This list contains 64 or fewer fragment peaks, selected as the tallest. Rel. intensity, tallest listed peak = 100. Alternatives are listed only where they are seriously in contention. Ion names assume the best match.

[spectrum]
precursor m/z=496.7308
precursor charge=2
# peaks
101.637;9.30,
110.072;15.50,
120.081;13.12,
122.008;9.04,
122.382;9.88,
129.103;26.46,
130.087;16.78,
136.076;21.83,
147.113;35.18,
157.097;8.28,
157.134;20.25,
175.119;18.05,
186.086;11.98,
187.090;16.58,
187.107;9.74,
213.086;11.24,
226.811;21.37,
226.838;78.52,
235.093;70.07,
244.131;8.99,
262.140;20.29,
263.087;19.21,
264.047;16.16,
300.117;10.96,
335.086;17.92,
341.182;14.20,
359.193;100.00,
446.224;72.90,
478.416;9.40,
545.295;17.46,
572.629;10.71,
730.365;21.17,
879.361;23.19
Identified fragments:
- 147.113: y1 +K
- 262.140: y2 +D
- 359.193: y3 +P
- 446.224: y4 +S
- 545.295: y5 +V
- 730.365: y7 +NA
- 879.361: y8 +C[Methylthio]
- 263.087: b2 +IC[Methylthio]
- 129.103: y1-H2O
- 130.087: y1-NH3
- 244.131: y2-H2O
- 341.182: y3-H2O
- 235.093: a2
- 186.086: internal NA
- 187.107: internal VS
- 213.086: internal PD
- 264.047: internal C[Methylthio]N
- 300.117: internal SPD
- 335.086: internal C[Methylthio]NA
Peptide: IC[Methylthio]NAVSPDK, probability 99%
Formula: C40H69N11O14S2
Theoretical neutral mass: 991.4467 Da
Precursor error: +0.4 ppm
Matched intensity: 67%
Cleavages seen: 7 of 8
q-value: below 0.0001
Protein's organism: Homo sapiens
Measured neutral mass: 991.447 Da
Residues whose order the peaks leave open: N3-A4

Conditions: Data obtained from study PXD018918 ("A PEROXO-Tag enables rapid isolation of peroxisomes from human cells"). organism=Homo sapiens. Sample details: strain: HEK293T; material: whole-cell lysate; extract: none (whole-cell digest); pool: Control-PEROXO and HA-PEROXO cells combined, high pH fractionated. Digestion protease: trypsin. The instrument was Q Exactive HF-X.